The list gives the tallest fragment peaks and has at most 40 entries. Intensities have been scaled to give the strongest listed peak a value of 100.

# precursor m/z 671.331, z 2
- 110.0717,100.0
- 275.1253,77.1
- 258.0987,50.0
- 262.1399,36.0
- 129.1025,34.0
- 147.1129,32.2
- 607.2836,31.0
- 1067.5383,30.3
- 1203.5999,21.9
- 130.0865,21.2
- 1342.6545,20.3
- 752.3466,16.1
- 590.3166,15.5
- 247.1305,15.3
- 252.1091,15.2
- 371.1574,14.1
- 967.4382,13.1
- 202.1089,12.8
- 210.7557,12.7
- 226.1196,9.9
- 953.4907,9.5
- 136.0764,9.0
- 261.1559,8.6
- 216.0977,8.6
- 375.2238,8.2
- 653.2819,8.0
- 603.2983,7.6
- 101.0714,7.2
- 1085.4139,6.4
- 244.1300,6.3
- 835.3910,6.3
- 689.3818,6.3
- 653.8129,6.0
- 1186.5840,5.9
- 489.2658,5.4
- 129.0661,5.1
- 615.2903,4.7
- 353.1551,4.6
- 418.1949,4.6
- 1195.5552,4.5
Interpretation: HHNTYVTNLN[Deamidated]K (0.95)
PTMs: deamidation on N10 | Chemical formula: C58H88N18O19 | Bonds covered: 8 of 10 | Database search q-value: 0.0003 | Taxon: Bacillus subtilis | Neutral mass: 1340.647 Da
Peak labels:
* 110.07 = Imm-H
* 129.10 = y1-18
* 130.09 = y1-17
* 136.08 = Imm-Y
* 147.11 = y1
* 216.10 = internal NT
* 244.13 = y2-18
* 247.13 = a2
* 252.11 = internal HN
* 262.14 = y2
* 275.13 = b2
* 353.16 = internal HNT
* 371.16 = b3-18
* 375.22 = y3
* 418.19 = b7-18^2
* 489.27 = y4
* 590.32 = y5
* 653.28 = b5
* 689.38 = y6
* 752.35 = b6
* 835.39 = b7-18
* 953.49 = y8
* 967.44 = b8
* 1067.54 = y9
* 1186.58 = y10-18
* 1195.56 = b10

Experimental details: This one is from Bacillus subtilis subsp. subtilis str. 168. The sample: strain: 168. Cleaved with trypsin. The spectra were recorded on Q Exactive.